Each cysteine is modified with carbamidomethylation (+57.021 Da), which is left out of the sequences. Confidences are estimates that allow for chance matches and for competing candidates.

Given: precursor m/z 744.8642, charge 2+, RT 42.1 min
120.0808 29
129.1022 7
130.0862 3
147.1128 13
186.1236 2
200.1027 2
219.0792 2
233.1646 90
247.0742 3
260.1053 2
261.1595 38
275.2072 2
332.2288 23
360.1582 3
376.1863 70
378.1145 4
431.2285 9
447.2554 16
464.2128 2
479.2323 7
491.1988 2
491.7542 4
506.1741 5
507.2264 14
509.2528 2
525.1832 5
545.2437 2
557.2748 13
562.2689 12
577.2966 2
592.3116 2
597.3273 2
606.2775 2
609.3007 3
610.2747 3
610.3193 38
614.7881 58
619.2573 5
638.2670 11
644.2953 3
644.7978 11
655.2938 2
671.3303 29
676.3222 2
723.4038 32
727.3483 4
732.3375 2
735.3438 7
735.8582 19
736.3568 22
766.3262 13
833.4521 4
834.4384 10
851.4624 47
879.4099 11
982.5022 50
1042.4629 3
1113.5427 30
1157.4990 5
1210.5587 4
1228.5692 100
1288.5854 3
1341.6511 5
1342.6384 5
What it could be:
* FLDMMQIYDGKK, very strong
Modified residues: none | Molecular formula: C67H105N15O19S2 | Mass error: -0.9 ppm | Precursor neutral mass: 1487.714 Da
Labelled peaks: 120.0808 immonium F | 129.1022 y1-H2O | 130.0862 y1-NH3 | 147.1128 y1 | 186.1236 int(GK) | 219.0792 int(DM-CO) | 233.1646 a2 | 247.0742 int(DM) | 260.1053 int(MQ) | 261.1595 b2 | 275.2072 y2 | 332.2288 y3 | 360.1582 int(LDM) | 376.1863 b3 | 378.1145 int(DMM) | 447.2554 y4 | 464.2128 int(YDGK) | 479.2323 a4 | 491.1988 int(LDMM) | 491.7542 y8^2 | 506.1741 int(DMMQ) | 507.2264 b4 | 557.2748 y9^2 | 592.3116 y5-H2O | 606.2775 y10-NH3^2 | 610.2747 a5 | 610.3193 y5 | 614.7881 y10^2 | 638.2670 b5 | 671.3303 y11^2 | 723.4038 y6 | 735.8582 p-H2O^2 | 736.3568 p-NH3^2 | 766.3262 b6 | 833.4521 y7-H2O | 834.4384 y7-NH3 | 851.4624 y7 | 879.4099 b7 | 982.5022 y8 | 1113.5427 y9 | 1157.4990 b9 | 1210.5587 y10-H2O | 1228.5692 y10 | 1341.6511 y11

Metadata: Conditions of this sample: run type: standard. Precursors were fragmented using HCD. Origin: chemical peptide synthesis.